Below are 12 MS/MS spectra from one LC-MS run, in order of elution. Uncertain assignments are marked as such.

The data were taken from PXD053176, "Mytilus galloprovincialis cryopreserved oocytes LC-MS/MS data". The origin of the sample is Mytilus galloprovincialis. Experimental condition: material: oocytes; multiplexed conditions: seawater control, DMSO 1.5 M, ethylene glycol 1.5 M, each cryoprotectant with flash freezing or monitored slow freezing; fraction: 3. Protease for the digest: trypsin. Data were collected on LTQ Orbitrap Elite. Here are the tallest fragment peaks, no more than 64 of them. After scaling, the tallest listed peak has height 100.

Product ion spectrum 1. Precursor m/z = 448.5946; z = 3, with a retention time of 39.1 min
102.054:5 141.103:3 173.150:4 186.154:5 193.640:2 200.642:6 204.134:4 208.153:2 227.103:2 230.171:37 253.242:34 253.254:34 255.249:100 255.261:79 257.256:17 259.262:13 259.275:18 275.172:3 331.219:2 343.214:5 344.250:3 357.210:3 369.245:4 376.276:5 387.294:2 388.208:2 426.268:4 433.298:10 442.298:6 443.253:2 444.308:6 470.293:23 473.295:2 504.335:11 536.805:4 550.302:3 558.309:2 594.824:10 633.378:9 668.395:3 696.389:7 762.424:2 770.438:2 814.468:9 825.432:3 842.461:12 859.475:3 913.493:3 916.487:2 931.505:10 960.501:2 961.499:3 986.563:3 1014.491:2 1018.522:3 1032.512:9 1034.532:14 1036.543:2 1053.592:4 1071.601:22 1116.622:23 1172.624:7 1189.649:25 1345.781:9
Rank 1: unidentified

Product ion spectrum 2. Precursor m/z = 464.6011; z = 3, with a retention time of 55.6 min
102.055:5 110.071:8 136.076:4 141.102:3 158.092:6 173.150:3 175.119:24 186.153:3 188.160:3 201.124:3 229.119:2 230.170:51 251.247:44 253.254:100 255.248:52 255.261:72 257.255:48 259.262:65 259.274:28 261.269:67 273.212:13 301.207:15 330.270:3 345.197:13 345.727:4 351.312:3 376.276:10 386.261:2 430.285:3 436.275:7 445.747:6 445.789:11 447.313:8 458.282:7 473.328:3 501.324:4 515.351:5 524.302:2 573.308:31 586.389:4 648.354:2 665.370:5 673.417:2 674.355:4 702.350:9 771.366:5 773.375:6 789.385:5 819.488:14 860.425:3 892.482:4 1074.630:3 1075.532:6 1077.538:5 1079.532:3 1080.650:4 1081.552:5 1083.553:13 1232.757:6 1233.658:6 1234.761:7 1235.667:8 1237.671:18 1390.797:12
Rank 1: [+229.1629]-DLDESAK[+229.1629]R
Confidence: highly likely, 95%
Modifications: a TMT 6/10/11-plex tag on the N-terminus and a TMT 6/10/11-plex tag on K7 | Elemental formula: C53[13C]8H104N14[15N]2O20 | Share of listed intensity explained: 22% | Bond coverage: 7 of 7 | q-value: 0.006 | Organism: Mytilus galloprovincialis
Interpreted peaks: 102.055: E immonium | 158.092: y1-NH3+ | 175.119: y1+ | 230.170: tag ion | 345.197: b1+ | 345.727: y4++ | 430.285: a2+ | 458.282: b2+ | 515.351: y2-NH3+ | 524.302: y7++ | 573.308: b3+ | 586.389: y3-NH3+ | 673.417: y4-NH3+ | 674.355: a4+ | 702.350: b4+ | 771.366: b5-H2O+ | 789.385: b5+ | 819.488: y5+ | 860.425: b6+

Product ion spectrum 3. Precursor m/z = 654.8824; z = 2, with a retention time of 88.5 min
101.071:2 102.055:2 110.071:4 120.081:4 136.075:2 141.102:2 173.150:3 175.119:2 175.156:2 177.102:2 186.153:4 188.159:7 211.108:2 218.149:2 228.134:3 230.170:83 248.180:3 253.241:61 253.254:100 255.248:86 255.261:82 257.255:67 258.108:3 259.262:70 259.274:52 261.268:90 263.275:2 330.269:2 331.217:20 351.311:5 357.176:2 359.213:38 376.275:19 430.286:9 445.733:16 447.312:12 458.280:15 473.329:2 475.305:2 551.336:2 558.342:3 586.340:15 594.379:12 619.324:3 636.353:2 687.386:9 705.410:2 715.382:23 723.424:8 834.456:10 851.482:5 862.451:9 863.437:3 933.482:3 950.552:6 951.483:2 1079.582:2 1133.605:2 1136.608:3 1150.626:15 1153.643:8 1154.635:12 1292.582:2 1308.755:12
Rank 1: [+229.1629]-EVQEFAK[+229.1629]
Confidence: highly likely, 95%
Modifications: a TMT 6/10/11-plex tag on the N-terminus and a TMT 6/10/11-plex tag on K7 | Elemental formula: C54[13C]8H99N11[15N]2O17 | Share of listed intensity explained: 30% | Bond coverage: 6 of 6 | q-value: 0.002 | Organism: Mytilus galloprovincialis
Interpreted peaks: 101.071: Q immonium | 102.055: E immonium | 120.081: F immonium | 230.170: tag ion | 331.217: a1+ | 357.176: int. VQE | 359.213: b1+ | 376.275: y1+ | 430.286: a2+ | 447.312: y2+ | 458.280: b2+ | 558.342: a3+ | 586.340: b3+ | 594.379: y3+ | 687.386: a4+ | 705.410: y4-H2O+ | 715.382: b4+ | 723.424: y4+ | 834.456: y5-NH3+ | 851.482: y5+ | 862.451: b5+ | 933.482: b6+ | 950.552: y6+ | 1308.755: p+

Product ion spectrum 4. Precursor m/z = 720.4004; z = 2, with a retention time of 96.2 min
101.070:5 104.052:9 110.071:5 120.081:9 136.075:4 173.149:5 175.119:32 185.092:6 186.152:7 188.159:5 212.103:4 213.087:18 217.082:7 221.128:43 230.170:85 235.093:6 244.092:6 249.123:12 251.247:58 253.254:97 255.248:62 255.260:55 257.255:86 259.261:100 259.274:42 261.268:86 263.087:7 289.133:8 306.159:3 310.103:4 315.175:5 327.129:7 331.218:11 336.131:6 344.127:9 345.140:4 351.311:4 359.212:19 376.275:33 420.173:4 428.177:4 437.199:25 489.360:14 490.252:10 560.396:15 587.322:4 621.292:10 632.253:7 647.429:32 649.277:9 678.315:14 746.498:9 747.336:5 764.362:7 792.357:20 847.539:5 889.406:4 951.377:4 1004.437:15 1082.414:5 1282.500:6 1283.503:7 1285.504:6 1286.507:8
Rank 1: unidentified
Some peaks fit a peptide that may have been co-isolated: [+229.1629]-EMMGNPDMMR (2+), giving 175.119: y1+ | 306.159: y2+ | 437.199: y3+ | 490.252: b2+ | 621.292: b3+ | 649.277: y5+ | 678.315: b4+ | 792.357: b5+ | 889.406: b6+ | 1004.437: b7+

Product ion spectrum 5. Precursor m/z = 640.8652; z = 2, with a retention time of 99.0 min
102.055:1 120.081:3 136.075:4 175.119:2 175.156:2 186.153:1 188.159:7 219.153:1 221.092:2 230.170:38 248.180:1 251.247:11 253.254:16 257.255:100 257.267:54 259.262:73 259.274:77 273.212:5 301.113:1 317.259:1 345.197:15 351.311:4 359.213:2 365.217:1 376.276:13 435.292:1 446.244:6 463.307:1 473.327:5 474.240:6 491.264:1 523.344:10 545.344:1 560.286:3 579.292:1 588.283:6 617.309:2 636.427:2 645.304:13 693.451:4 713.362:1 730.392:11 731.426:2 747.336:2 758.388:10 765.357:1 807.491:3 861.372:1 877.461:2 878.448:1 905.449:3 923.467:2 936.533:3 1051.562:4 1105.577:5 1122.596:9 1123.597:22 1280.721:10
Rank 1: [+229.1629]-DENGLFK[+229.1629]
Confidence: highly likely, 95%
Modifications: a TMT 6/10/11-plex tag on the N-terminus and a TMT 6/10/11-plex tag on K7 | Elemental formula: C52[13C]8H95N11[15N]2O17 | Share of listed intensity explained: 28% | Bond coverage: 6 of 6 | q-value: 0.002 | Organism: Mytilus galloprovincialis
Interpreted peaks: 102.055: E immonium | 120.081: F immonium | 230.170: tag ion | 345.197: b1+ | 376.276: y1+ | 446.244: a2+ | 474.240: b2+ | 523.344: y2+ | 560.286: a3+ | 588.283: b3+ | 617.309: a4+ | 636.427: y3+ | 645.304: b4+ | 693.451: y4+ | 730.392: a5+ | 758.388: b5+ | 807.491: y5+ | 877.461: a6+ | 905.449: b6+ | 936.533: y6+ | 1280.721: p+

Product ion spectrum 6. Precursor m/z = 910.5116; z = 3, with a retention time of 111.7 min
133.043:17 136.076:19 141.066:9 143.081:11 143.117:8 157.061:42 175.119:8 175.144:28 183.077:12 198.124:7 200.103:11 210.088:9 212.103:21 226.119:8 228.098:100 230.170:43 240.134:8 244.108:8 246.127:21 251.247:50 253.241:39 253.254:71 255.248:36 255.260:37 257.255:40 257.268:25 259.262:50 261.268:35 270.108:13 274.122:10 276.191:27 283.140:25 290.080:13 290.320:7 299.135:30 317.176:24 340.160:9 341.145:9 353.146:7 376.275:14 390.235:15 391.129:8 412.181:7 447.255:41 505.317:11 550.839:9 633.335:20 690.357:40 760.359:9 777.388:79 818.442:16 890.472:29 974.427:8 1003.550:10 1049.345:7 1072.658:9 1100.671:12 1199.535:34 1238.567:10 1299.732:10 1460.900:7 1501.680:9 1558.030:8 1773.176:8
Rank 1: [+229.1629]-AK[+229.1629]EALELSEPGQLSPSEEK[+229.1629]
Confidence: about even, 40%
Competing matches: something else, about even, 60%
Interpreted peaks: 230.170: tag ion | 376.275: y1+ | 505.317: y2+ | 550.839: b6++ | 818.442: y5+ | 1100.671: b6+

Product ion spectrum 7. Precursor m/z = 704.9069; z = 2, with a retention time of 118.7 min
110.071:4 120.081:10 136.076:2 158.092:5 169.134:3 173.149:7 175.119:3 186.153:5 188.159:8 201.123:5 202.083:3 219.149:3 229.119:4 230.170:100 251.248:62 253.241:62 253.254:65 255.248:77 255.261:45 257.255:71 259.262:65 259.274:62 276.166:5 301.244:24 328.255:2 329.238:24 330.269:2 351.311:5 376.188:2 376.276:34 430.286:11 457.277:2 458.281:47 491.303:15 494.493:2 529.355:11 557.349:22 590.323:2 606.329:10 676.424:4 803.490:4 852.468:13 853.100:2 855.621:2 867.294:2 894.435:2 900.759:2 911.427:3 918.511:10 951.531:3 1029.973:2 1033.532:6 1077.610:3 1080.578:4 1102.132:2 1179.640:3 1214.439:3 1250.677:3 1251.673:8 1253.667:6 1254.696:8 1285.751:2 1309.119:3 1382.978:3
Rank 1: [+229.1629]-VEVFVDDK[+229.1629]
Confidence: more likely than not, 75%
Competing matches: something else, less likely, 25%
Interpreted peaks: 120.081: F immonium | 230.170: tag ion | 301.244: a1+ | 329.238: b1+ | 376.188: int. EVF | 376.276: y1+ | 430.286: a2+ | 458.281: b2+ | 491.303: y2+ | 529.355: a3+ | 557.349: b3+ | 606.329: y3+ | 803.490: b5+ | 852.468: y5+ | 918.511: b6+ | 951.531: y6+ | 1033.532: b7+ | 1080.578: y7+

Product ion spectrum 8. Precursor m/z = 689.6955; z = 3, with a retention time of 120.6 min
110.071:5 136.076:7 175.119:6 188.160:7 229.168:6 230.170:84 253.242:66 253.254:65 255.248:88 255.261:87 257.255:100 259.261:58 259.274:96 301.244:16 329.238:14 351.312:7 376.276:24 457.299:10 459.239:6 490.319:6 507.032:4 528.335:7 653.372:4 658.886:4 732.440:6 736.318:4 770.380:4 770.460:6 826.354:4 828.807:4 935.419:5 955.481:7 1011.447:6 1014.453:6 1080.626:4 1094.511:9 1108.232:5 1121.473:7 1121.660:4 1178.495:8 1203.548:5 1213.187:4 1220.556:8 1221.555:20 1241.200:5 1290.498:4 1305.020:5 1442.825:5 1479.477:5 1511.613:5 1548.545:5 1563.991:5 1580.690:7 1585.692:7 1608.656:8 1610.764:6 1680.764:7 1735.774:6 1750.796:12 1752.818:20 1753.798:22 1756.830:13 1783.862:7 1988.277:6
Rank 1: no confident match

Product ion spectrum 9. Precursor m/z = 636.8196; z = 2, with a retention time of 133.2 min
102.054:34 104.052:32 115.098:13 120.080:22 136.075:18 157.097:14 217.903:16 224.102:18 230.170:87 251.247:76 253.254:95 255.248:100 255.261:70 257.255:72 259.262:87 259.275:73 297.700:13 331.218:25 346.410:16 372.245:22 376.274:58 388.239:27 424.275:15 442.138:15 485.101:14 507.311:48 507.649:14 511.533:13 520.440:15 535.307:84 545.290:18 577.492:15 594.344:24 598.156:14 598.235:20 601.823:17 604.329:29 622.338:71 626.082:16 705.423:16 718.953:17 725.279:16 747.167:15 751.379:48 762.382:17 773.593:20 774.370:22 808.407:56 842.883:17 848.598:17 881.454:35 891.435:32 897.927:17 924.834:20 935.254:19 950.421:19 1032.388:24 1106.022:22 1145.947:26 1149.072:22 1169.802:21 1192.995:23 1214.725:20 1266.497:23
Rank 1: [+229.1629]-TGFSEGTTML
Confidence: more likely than not, 75%
Competing matches: something else, less likely, 25%
Interpreted peaks: 102.054: E immonium | 104.052: M immonium | 120.080: F immonium | 230.170: tag ion | 331.218: b1+ | 388.239: b2+ | 507.311: a3+ | 535.307: b3+ | 594.344: a4+ | 604.329: b4-H2O+ | 622.338: b4+ | 751.379: b5+ | 808.407: b6+ | 891.435: b7-H2O+

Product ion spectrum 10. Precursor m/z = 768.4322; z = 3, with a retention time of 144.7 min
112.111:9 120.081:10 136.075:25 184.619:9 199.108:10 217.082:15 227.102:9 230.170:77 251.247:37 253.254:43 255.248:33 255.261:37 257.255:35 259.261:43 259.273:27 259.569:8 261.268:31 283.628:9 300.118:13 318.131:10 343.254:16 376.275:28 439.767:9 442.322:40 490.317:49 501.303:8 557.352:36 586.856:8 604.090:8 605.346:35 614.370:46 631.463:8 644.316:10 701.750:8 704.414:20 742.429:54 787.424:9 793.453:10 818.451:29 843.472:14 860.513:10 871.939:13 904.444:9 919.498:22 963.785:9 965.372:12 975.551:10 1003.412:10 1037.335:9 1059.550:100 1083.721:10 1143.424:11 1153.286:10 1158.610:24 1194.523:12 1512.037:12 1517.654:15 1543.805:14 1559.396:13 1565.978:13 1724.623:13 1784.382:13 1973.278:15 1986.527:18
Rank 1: not identified

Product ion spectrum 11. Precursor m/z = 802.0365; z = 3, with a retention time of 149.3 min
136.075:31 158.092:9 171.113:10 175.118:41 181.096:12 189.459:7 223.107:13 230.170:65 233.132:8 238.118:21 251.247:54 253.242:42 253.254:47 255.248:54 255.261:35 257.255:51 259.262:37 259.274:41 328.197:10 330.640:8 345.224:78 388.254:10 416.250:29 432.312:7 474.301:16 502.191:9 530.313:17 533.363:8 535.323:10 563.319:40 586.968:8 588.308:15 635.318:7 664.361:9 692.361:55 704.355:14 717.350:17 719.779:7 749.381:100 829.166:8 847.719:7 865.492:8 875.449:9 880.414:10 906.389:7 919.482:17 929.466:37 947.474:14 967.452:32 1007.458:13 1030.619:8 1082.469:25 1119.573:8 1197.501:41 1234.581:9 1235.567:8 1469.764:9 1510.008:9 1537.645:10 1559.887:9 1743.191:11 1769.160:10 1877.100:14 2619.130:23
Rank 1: not identified

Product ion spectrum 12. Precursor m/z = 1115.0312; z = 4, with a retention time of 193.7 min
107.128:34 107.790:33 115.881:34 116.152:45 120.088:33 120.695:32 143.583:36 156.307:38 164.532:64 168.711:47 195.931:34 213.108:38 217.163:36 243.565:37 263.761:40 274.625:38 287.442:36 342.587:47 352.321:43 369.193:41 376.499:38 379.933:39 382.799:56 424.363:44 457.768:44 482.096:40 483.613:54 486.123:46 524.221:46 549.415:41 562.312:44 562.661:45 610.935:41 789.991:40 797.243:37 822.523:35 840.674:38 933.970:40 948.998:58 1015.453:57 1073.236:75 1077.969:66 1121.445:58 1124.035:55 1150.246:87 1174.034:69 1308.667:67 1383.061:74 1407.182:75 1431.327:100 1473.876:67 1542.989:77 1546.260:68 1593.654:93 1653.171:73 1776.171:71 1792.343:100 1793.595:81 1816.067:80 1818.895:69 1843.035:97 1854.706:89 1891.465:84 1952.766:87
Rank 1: no peptide assigned